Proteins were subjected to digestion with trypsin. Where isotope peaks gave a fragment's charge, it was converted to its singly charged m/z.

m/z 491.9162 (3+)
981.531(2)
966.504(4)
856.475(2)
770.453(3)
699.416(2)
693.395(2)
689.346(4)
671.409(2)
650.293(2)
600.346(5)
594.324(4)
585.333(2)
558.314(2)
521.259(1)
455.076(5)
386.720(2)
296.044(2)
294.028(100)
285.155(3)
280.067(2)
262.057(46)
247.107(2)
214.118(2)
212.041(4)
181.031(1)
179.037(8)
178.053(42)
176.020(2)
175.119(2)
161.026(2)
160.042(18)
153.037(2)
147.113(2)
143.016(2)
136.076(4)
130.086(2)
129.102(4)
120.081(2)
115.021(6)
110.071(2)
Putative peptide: NYSHVLAPATTN[Deamidated]GK
Confidence in the match: very low
Neutral mass: 1472.727 Da
Identified fragments:
689.346,y7+
136.076,imm. Y
129.102,y1-H2O+
147.113,y1+
110.071,imm. H
130.086,y1-NH3+
521.259,y5+